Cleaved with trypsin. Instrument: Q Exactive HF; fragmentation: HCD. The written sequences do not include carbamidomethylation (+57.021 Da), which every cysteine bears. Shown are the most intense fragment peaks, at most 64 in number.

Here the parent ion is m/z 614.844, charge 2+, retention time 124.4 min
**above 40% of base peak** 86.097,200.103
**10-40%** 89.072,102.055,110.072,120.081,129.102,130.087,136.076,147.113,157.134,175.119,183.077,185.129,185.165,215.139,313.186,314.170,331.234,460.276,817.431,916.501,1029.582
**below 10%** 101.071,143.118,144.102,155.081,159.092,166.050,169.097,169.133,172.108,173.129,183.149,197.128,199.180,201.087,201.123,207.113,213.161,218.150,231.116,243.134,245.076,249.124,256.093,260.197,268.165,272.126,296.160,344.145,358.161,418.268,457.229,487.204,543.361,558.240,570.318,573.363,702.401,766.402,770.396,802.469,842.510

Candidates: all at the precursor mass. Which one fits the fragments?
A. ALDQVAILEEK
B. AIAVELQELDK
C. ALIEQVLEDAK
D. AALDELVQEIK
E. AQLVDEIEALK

Answer: E (AQLVDEIEALK). How many b and y ions match? 3 for A, 2 for B, 3 for C, 2 for D and 11 for E.

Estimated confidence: 99%
What each peak is: 200.103 = b2 | 86.097 = L/I immonium | 183.077 = b2-NH3 | 147.113 = y1 | 185.129 = internal AL | 817.431 = y7 | 129.102 = y1-H2O | 313.186 = b3 | 314.170 = internal IEA | 1029.582 = y9 | 916.501 = y8 | 157.134 = internal AL-CO | 130.087 = y1-NH3 | 185.165 = internal LV-CO | 331.234 = y3 | 215.139 = internal EI-CO | 102.055 = E immonium | 460.276 = y4 | 260.197 = y2 | 243.134 = internal EI | 201.087 = internal EA | 245.076 = internal DE | 457.229 = internal LVDE | 172.108 = a2 | 213.161 = internal LV | 358.161 = internal DEI | 101.071 = Q immonium | 344.145 = internal VDE | 573.363 = y5 | 487.204 = internal DEIE | 702.401 = y6 | 296.160 = b3-NH3 | 570.318 = y10-H2O^2